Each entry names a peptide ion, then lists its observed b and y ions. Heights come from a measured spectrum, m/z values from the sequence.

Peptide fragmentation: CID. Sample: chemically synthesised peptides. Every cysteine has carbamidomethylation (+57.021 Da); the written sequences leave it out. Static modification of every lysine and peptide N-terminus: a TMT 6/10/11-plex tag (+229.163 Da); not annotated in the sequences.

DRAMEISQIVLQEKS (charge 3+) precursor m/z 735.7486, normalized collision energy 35
345.197; 5 [b1]
352.192; 2 [b4++]
417.250; 8 [y5++]
463.308; 17 [y2]
473.255; 13 [b6++]
501.298; 7 [b2]
516.771; 3 [b7++]
572.335; 12 [b3]
580.800; 58 [b8++]
587.356; 8 [y8++]
592.350; 27 [y3]
630.872; 15 [y9++]
637.342; 100 [b9++]
686.876; 77 [b10++]
687.414; 58 [y10++]
703.376; 70 [b4]
720.409; 43 [y4]
743.418; 10 [b11++]
751.935; 5 [y11++]
807.448; 30 [b12++]
817.455; 2 [y12++]
832.418; 7 [b5]
833.493; 45 [y5]
871.969; 27 [b13++]
931.024; 3 [y14++]
932.561; 27 [y6]
945.503; 5 [b6]
1032.535; 3 [b7]
1045.646; 5 [y7]
1050.598; 2 [b14++]
1160.593; 8 [b8]
1273.677; 7 [b9]
1372.746; 5 [b10]
1373.820; 3 [y10]
1485.830; 2 [b11]

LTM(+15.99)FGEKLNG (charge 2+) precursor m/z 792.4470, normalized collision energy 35
343.254; 38 [b1]
444.302; 23 [b2]
570.800; 5 [y8++]
591.337; 11 [b3]
621.323; 5 [y9++]
641.367; 45 [b7++]
660.424; 54 [y4]
697.910; 69 [b8++]
738.406; 38 [b4]
754.931; 100 [b9++]
846.488; 40 [y6]
924.470; 31 [b6]
993.557; 45 [y7]
1140.592; 11 [y8]
1241.640; 31 [y9]

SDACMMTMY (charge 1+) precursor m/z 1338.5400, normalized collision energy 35
432.229; 17 [b2]
503.266; 8 [b3]
663.297; 30 [b4]
794.337; 52 [b5]
907.318; 2 [y7]
925.378; 78 [b6]
1026.426; 96 [b7]
1157.466; 100 [b8]

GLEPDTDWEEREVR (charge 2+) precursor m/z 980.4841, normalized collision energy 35
287.192; 2 [b1]
400.276; 7 [b2]
403.230; 7 [y3]
502.251; 4 [y7++]
529.318; 42 [b3]
559.331; 7 [y4]
610.289; 4 [y9++]
667.802; 2 [y10++]
688.374; 12 [y5]
716.329; 16 [y11++]
741.398; 98 [b5]
817.416; 4 [y6]
837.392; 4 [y13++]
843.894; 4 [b12++]
893.428; 14 [b13++]
957.473; 100 [b7]
1003.496; 75 [y7]
1118.522; 5 [y8]
1143.552; 2 [b8]
1219.570; 61 [y9]
1272.595; 14 [b9]
1401.637; 14 [b10]
1431.650; 28 [y11]
1686.781; 21 [b12]
1785.849; 12 [b13]

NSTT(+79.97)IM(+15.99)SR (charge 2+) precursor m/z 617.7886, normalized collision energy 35
175.119; 2 [y1]
262.151; 15 [y2]
344.213; 13 [b1]
352.146; 1 [y5++]
402.670; 1 [y6++]
409.186; 30 [y3]
431.245; 10 [b2]
446.186; 3 [y7++]
522.270; 100 [y4]
532.293; 8 [b3]
713.307; 8 [b4]
804.332; 4 [y6]
826.391; 10 [b5]
891.364; 5 [y7]
973.426; 13 [b6]
1060.458; 4 [b7]

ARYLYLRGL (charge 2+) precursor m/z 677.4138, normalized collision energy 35
301.207; 1 [b1]
345.224; 3 [y3]
449.263; 2 [y7++]
457.308; 3 [b2]
458.309; 1 [y4]
505.305; 2 [b6++]
527.314; 2 [y8++]
583.356; 38 [b7++]
611.867; 8 [b8++]
621.372; 100 [y5]
733.456; 1 [b4]
734.456; 2 [y6]
896.519; 2 [b5]
897.519; 9 [y7]
1009.603; 4 [b6]

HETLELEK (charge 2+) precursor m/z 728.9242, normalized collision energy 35
355.705; 3 [b4++]
367.229; 49 [b1]
376.276; 71 [y1]
420.227; 3 [b5++]
430.768; 6 [y5++]
476.769; 3 [b6++]
481.292; 1 [y6++]
496.272; 40 [b2]
505.318; 34 [y2]
541.290; 10 [b7++]
545.813; 1 [y7++]
597.319; 30 [b3]
618.402; 100 [y3]
710.403; 69 [b4]
747.445; 41 [y4]
839.446; 58 [b5]
860.529; 35 [y5]
952.530; 34 [b6]
961.577; 90 [y6]
1081.573; 48 [b7]
1090.619; 52 [y7]

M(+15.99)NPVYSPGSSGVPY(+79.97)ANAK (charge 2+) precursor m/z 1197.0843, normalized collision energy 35
376.276; 6 [y1]
377.206; 4 [b1]
447.313; 5 [y2]
491.249; 9 [b2]
561.356; 6 [y3]
588.301; 2 [b3]
632.393; 6 [y4]
687.370; 14 [b4]
850.433; 35 [b5]
853.903; 1 [y14++]
875.423; 7 [y5]
903.437; 2 [y15++]
937.465; 46 [b6]
951.964; 2 [y16++]
972.475; 100 [y6]
1008.985; 2 [y17++]
1034.518; 7 [b7]
1071.544; 8 [y7]
1091.539; 5 [b8]
1128.565; 15 [y8]
1178.571; 23 [b9]
1215.597; 9 [y9]
1265.603; 7 [b10]
1302.629; 8 [y10]
1322.625; 7 [b11]
1359.651; 36 [y11]
1421.693; 54 [b12]
1456.703; 55 [y12]
1543.735; 15 [y13]
1706.799; 14 [y14]
1761.776; 2 [b14]
1805.867; 3 [y15]
1832.813; 2 [b15]
1902.920; 11 [y16]
1946.856; 2 [b16]

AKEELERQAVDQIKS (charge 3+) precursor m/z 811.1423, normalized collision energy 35
301.207; 1 [b1]
463.308; 6 [y2]
515.321; 1 [b5++]
576.392; 4 [y3]
579.842; 5 [b6++]
637.375; 13 [y9++]
657.893; 6 [b7++]
658.465; 6 [b2]
701.896; 6 [y10++]
704.450; 34 [y4]
721.922; 5 [b8++]
757.441; 11 [b9++]
758.438; 41 [y11++]
787.508; 9 [b3]
819.477; 4 [y5]
822.960; 3 [y12++]
864.488; 100 [b11++]
887.481; 2 [y13++]
916.550; 6 [b4]
918.546; 3 [y6]
928.518; 7 [b12++]
985.060; 3 [b13++]
989.583; 3 [y7]
1029.635; 2 [b5]
1066.110; 2 [y14++]
1117.641; 3 [y8]
1158.677; 6 [b6]
1273.743; 1 [y9]
1727.969; 1 [b11]

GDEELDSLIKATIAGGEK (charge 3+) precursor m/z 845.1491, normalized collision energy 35
287.192; 2 [b1]
376.276; 21 [y1]
402.219; 22 [b2]
505.318; 5 [y2]
531.261; 9 [b3]
562.340; 11 [y3]
619.361; 53 [y4]
660.304; 19 [b4]
666.916; 23 [y9++]
690.398; 68 [y5]
723.458; 16 [y10++]
773.388; 7 [b5]
780.000; 57 [y11++]
803.482; 23 [y6]
815.459; 54 [b11++]
823.516; 100 [y12++]
865.982; 49 [b12++]
881.030; 8 [y13++]
888.415; 72 [b6]
904.530; 27 [y7]
922.524; 46 [b13++]
937.572; 10 [y14++]
958.043; 56 [b14++]
975.447; 37 [b7]
986.554; 15 [b15++]
1002.093; 9 [y15++]
1015.065; 7 [b16++]
1066.614; 18 [y16++]
1079.586; 25 [b17++]
1088.531; 19 [b8]
1124.128; 4 [y17++]
1201.615; 12 [b9]
1332.825; 6 [y9]
1445.909; 2 [y10]
1558.993; 2 [y11]
1646.025; 1 [y12]
1915.079; 1 [b14]

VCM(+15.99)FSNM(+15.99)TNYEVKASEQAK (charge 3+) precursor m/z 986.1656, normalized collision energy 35
575.371; 50 [y3]
610.374; 50 [y7++]
659.908; 50 [y8++]
791.446; 50 [y5]
862.483; 100 [y6]
913.507; 50 [y12++]
1048.007; 50 [b13++]
1191.563; 50 [b16++]

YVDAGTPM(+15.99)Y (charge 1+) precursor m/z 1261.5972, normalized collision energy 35
393.234; 5 [b1]
426.169; 3 [y3]
492.302; 8 [b2]
607.329; 51 [b3]
678.366; 15 [b4]
735.387; 19 [b5]
836.435; 100 [b6]
869.371; 2 [y8]
933.488; 1 [b7]
1080.523; 9 [b8]

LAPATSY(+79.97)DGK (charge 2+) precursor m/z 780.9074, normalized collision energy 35
343.254; 46 [b1]
376.276; 8 [y1]
414.291; 95 [b2]
433.297; 100 [y2]
511.344; 2 [b3]
548.324; 3 [y3]
574.265; 8 [y8++]
582.381; 15 [b4]
609.784; 2 [y9++]
683.429; 5 [b5]
770.461; 2 [b6]
791.354; 2 [y4]
878.386; 11 [y5]
979.434; 14 [y6]
1050.471; 16 [y7]
1128.518; 68 [b8]
1147.523; 100 [y8]
1185.539; 3 [b9]
1218.561; 25 [y9]

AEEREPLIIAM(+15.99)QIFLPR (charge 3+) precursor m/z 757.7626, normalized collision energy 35
422.722; 50 [b5++]
430.250; 50 [b2]
532.324; 50 [y4]
584.332; 100 [b8++]
640.874; 100 [b9++]
645.408; 50 [y5]
676.393; 100 [b10++]
813.940; 100 [b12++]
856.998; 100 [y14++]
870.482; 50 [b13++]
921.519; 100 [y15++]
944.016; 50 [b14++]
1000.558; 50 [b15++]